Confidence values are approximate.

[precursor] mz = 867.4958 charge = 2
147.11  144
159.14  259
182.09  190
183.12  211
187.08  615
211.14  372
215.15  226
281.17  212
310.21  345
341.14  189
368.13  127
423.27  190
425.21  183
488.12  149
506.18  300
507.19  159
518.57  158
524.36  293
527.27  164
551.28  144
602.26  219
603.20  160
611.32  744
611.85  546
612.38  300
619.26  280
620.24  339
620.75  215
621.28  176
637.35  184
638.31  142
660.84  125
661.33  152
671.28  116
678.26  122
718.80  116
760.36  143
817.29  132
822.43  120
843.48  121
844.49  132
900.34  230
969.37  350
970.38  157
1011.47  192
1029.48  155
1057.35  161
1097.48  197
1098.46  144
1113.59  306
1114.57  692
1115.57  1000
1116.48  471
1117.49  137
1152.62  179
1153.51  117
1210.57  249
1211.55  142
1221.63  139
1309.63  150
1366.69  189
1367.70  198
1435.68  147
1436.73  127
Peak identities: y1 = 182.09, y2 = 281.17, y3 = 368.13, y9 = 969.37, y10 = 1097.48, y11 = 1210.57, y12 = 1309.63, y14(2+) = 760.36, b2 = 215.15, b4 = 425.21, b5 = 524.36, b6 = 637.35, b13 = 1366.69, b8-H2O = 844.49, a2 = 187.08, y9 13C = 970.38, y10 13C = 1098.46, y11 13C = 1211.55, b13 13C = 1367.70
Assignment: LTPLVLKPFGNSVSVY
ID confidence: 0.99
Modified residues: none | Chemical formula: C83H132N18O22 | Monoisotopic mass: 1732.9764 Da | Explained intensity: 27% | Backbone bonds with an ion: 8 of 15 | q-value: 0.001 | Source protein: Delta(14)-sterol reductase LBR (Lbr, Q3U9G9) | Location: 127-142 | Taxon: Mus musculus | Observed mass: 1732.977 Da | Peptide ends: one end was not made by the enzyme | Order not fixed by the main ion series: L1-T2, P3-L4, P8-V13

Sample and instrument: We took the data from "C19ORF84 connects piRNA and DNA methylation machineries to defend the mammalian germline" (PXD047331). Source species: Mus musculus. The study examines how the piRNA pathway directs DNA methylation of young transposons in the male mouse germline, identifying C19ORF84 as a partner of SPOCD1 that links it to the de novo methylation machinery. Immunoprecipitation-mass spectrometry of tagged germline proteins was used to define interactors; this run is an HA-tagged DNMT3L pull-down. Proteins were subjected to digestion with trypsin. Tandem mass spectra were obtained on Orbitrap Fusion Lumos by means of HCD fragmentation. MS2 resolution: low (0.5 m/z tolerance).